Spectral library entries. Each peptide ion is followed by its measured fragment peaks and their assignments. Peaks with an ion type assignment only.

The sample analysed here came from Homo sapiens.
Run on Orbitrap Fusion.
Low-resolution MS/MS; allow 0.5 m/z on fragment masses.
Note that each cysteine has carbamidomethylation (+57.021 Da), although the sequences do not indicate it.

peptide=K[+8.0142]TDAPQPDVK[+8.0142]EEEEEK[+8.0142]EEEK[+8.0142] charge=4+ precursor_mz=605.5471
• (886.09,100%) [y14(2+)]
• (424.29,48%) [b4]
• (779.98,38%) [y12(2+)]
• (213.08,35%) [b4(2+)]
• (520.43,31%) [y12(3+)]
• (395.24,28%) [y3-18]
• (266.16,27%) [y2-18]
• (730.58,27%) [y11(2+)]
• (284.15,25%) [y2]
• (406.26,22%) [b4-18]
• (1323.56,18%) [y10]
• (1324.55,16%) [y10 13C]
• (542.28,16%) [y4]
• (649.42,16%) [b6]
• (524.30,16%) [y4-18]
• (678.44,15%) [y5]
• (807.45,14%) [y6]
• (837.64,13%) [y13(2+)]
• (653.47,13%) [y10-18(2+)]
• (936.53,13%) [y7]
• (998.61,13%) [y16(2+)]
• (1194.58,12%) [y9]
• (425.24,11%) [b4 13C]
• (662.43,11%) [y10(2+)]
• (335.21,11%) [b3-18]
• (413.14,11%) [y3]
• (396.28,10%) [y3-18 13C]
• (1065.48,10%) [y8]
• (861.43,10%) [b8]
Match probability: 99%

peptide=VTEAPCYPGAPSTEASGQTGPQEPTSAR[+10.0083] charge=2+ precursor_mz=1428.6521
• (541.24,100%) [y5]
• (1018.58,71%) [y21(2+)]
• (1810.81,66%) [y18]
• (1811.63,45%) [y18 13C]
• (1396.79,42%) [y14]
• (1228.69,35%) [y24(2+)]
• (1100.27,35%) [y22(2+)]
• (895.49,34%) [y8]
• (1238.59,33%) [y12]
• (1325.77,32%) [y13]
• (952.44,24%) [y9]
• (201.03,21%) [b2]
• (302.08,20%) [a3]
• (1053.44,18%) [y10]
• (383.09,18%) [b4-18]
Match probability: 99%

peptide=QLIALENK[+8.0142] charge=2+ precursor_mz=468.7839
• (137.10,100%) [y1-18]
• (269.10,51%) [y2]
• (582.32,42%) [y5]
• (155.11,41%) [y1]
• (214.13,37%) [a2]
• (224.08,32%) [b2-18]
• (251.09,29%) [y2-18]
• (408.24,26%) [b4-18]
• (380.13,25%) [y3-18]
• (695.38,23%) [y6]
• (511.26,22%) [y4]
• (338.18,20%) [b3-17]
• (651.31,16%) [b6-17]
• (101.09,16%) [a1]
• (398.16,15%) [y3]
• (337.23,14%) [b3-18]
• (242.09,14%) [b2]
• (521.35,14%) [b5-18]
Match probability: 99%

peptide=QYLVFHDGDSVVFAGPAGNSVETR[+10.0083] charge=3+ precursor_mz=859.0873
• (997.48,100%) [y10]
• (940.48,75%) [y9]
• (998.44,61%) [y10 13C]
• (772.40,45%) [y7]
• (941.42,41%) [y9 13C]
• (1068.58,41%) [y11]
• (470.90,39%) [y9(2+)]
• (1069.51,32%) [y11 13C]
• (1215.59,31%) [y12]
• (1216.61,29%) [y12 13C]
• (843.42,26%) [y8]
• (286.16,26%) [y2]
• (1261.61,21%) [b11]
• (1244.57,20%) [b11-17]
• (1262.56,19%) [b11 13C]
• (773.40,19%) [y7 13C]
• (844.47,16%) [y8 13C]
• (1245.59,15%) [b11-17 13C]
• (1145.52,14%) [b22(2+) or b10-17]
• (601.34,14%) [y5]
• (1144.53,12%) [b10-18]
• (499.48,11%) [y10(2+)]
• (631.44,11%) [b11(2+)]
• (1162.57,11%) [b10]
• (185.14,11%) [y1]
• (715.38,11%) [y6]
• (980.46,11%) [y10-17]
• (1243.57,10%) [b11-18]
• (608.53,10%) [y12(2+)]
• (264.11,10%) [a2]
• (1360.67,9%) [b12]
• (1163.50,9%) [b10 13C]
Match probability: 99%